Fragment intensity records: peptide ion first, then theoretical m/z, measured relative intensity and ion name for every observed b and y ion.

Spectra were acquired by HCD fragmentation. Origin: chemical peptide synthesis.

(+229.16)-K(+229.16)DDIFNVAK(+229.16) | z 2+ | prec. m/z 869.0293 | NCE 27
376.276 589 y1
447.313 460 y2
546.381 140 y3
587.428 250 b1
596.342 80 b6²⁺
645.877 110 b7²⁺
660.424 200 y4
681.395 200 b8²⁺
702.455 599 b2
807.493 190 y5
817.482 999 b3
920.577 749 y6
930.566 140 b4
1035.604 470 y7
1077.635 90 b5
1150.631 200 y8
1191.677 180 b6
1361.783 240 b8

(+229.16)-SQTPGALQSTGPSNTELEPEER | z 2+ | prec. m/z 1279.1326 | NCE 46
175.119 679 y1
304.162 559 y2
317.202 969 b1
433.204 30 y3
445.261 999 b2
530.257 779 y4
546.308 519 b3
659.299 50 y5
700.383 250 b5
771.420 270 b6
772.384 140 y6
884.504 90 b7
901.426 30 y7
1002.474 40 y8
1012.562 50 b8
1116.517 20 y9
1300.602 30 y11
1357.623 20 y12

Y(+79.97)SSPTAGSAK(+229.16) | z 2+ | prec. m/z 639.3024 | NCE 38
331.069 150 b2
376.276 380 y1
382.229 20 y6²⁺
418.101 120 b3
430.756 310 y7²⁺
447.313 310 y2
474.272 50 y8²⁺
534.345 320 y3
591.366 999 y4
662.403 699 y5
763.451 320 y6
860.504 200 y7

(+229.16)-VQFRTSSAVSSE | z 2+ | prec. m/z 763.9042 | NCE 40
148.060 819 y1
235.092 889 y2
322.124 190 y3
329.239 659 b1
457.297 569 b2
518.293 440 b7²⁺
553.811 999 b8²⁺
603.346 529 b9²⁺
604.366 360 b3
646.862 340 b10²⁺
690.378 160 b11²⁺
760.467 50 b4
923.443 70 y9
1035.578 120 b7
1070.511 130 y10
1106.616 210 b8
1198.570 160 y11
1205.684 80 b9

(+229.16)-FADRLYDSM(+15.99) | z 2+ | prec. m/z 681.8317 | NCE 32
166.053 66 y1
253.085 53 y2
360.206 79 b4²⁺
368.112 13 y3
377.239 39 b1
416.748 13 b5²⁺
448.276 26 b2
498.279 53 b6²⁺
555.793 999 b7²⁺
563.303 184 b3
599.309 118 b8²⁺
719.404 13 b4
800.361 66 y6
986.425 26 y8
995.551 13 b6
1110.578 26 b7
1197.610 26 b8

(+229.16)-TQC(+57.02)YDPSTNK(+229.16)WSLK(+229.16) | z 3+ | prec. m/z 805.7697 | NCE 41
331.218 509 b1
376.276 669 y1
459.276 400 b2
489.360 280 y2
560.368 70 y5²⁺
576.392 509 y3
617.390 50 y6²⁺
619.307 360 b3
667.913 40 y7²⁺
711.429 50 y8²⁺
759.956 340 y9²⁺
762.471 310 y4
782.370 150 b4
817.469 20 y10²⁺
827.419 50 b10²⁺
897.397 999 b5
994.450 10 b6
1081.482 30 b7
1119.729 20 y5
1182.530 20 b8
1233.772 20 y6
1296.573 40 b9
1334.820 10 y7
1421.852 10 y8
1518.904 30 y9